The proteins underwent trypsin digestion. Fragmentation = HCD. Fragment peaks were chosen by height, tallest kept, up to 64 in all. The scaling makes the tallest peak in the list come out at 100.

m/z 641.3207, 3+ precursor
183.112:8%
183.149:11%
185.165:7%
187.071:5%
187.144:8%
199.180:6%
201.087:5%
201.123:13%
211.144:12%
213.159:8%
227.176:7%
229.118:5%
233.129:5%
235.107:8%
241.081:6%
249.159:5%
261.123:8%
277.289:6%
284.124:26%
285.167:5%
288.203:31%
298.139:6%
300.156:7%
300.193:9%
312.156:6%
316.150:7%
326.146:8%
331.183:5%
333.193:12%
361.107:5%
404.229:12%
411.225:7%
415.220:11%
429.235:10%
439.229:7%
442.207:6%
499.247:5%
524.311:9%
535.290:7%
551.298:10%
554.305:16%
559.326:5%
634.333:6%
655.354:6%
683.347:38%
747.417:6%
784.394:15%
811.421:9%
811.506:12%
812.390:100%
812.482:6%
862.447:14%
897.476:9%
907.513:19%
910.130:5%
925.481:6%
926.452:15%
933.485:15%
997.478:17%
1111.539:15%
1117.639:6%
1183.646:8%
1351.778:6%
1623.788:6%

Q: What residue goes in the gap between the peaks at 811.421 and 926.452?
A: The residue matching the gap of 115.031 is aspartate (D), residue mass 115.027.

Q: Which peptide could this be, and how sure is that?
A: RQPTAEELADLM(ox)FAWK 99%

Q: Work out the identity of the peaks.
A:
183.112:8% ?
183.149:11% ?
185.165:7% ?
187.071:5% ?
187.144:8% ?
199.180:6% ?
201.087:5% ?
201.123:13% ?
211.144:12% ?
213.159:8% ?
227.176:7% ?
229.118:5% ?
233.129:5% ?
235.107:8% ?
241.081:6% ?
249.159:5% ?
261.123:8% ?
277.289:6% ?
284.124:26% ?
285.167:5% b2
288.203:31% ?
298.139:6% ?
300.156:7% int. LAD
300.193:9% ?
312.156:6% ?
316.150:7% ?
326.146:8% ?
331.183:5% ?
333.193:12% y2
361.107:5% ?
404.229:12% y3
411.225:7% ?
415.220:11% ?
429.235:10% ?
439.229:7% ?
442.207:6% ?
499.247:5% y8 2+
524.311:9% ?
535.290:7% ?
551.298:10% y4
554.305:16% b5
559.326:5% ?
634.333:6% y5-CH4SO
655.354:6% a6
683.347:38% b6
747.417:6% y6-CH4SO
784.394:15% a7
811.421:9% y6
811.506:12% ?
812.390:100% b7
812.482:6% ?
862.447:14% y7-CH4SO
897.476:9% a8
907.513:19% ?
910.130:5% ?
925.481:6% b8
926.452:15% y7
933.485:15% y8-CH4SO
997.478:17% y8
1111.539:15% b10
1117.639:6% ?
1183.646:8% ?
1351.778:6% ?
1623.788:6% ?

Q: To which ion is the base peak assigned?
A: At m/z 812.390: b7, corresponding to the first 7 residues (RQPTAEE), charge 1+.

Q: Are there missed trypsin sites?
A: 1 in total, after R1.